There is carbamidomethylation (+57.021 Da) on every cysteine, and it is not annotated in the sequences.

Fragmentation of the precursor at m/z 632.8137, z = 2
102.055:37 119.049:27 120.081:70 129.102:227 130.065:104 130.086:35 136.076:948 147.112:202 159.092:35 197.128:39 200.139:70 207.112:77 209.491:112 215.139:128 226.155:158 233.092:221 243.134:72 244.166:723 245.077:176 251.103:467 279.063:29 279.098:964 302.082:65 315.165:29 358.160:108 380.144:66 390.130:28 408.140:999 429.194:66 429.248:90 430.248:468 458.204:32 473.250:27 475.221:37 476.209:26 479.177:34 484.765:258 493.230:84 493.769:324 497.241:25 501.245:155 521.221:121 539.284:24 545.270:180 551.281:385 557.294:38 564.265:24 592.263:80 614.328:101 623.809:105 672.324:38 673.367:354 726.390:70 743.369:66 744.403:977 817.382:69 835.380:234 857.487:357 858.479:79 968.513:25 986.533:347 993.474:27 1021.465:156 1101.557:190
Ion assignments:
ion	m/z
y1	147.112
y2	244.166
y3	430.248
y4	545.270
y5	673.367
y6	744.403
y7	857.487
y7++	429.248
y8	986.533
y8++	493.769
y9	1101.557
y9++	551.281
b2	279.098
b3	408.140
b4	521.221
b5	592.263
b7	835.380
b8	1021.465
y1-H2O	129.102
y1-NH3	130.086
y2-H2O	226.155
y6-H2O	726.390
y8-H2O	968.513
y8-H2O++	484.765
b3-H2O	390.130
b7-H2O	817.382
a2	251.103
a3	380.144
a4	493.230
a5	564.265
a8	993.474
p-H2O++	623.809
int. AK	200.139
int. EI-CO	215.139
int. EI	243.134
int. DE	245.077
int. AKD	315.165
int. DEI	358.160
int. AKDW	501.245
immonium E	102.055
immonium Y	136.076
immonium W	159.092
Best candidate: YDEIAKDWPK (prob. 99%)
Elemental formula: C59H85N13O18
Theoretical neutral mass: 1263.6136 Da
Precursor mass error: -0.6 ppm
Explained intensity: 89%
Protein: Probable nucleoredoxin 1 (At1g60420, O80763)
Position in protein: 487-496
Organism: Arabidopsis thaliana
Neutral mass: 1263.613 Da
Residues the ladder does not order: none

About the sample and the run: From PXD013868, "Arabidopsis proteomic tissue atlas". Organism(s): Arabidopsis thaliana. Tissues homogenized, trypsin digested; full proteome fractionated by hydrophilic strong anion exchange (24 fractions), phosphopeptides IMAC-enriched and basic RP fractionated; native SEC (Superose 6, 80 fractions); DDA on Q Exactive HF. Conditions of this sample: strain: Columbia-0; genotype: wild type. The peptides result from digestion with trypsin. Instrument and fragmentation method: Q Exactive HF, HCD.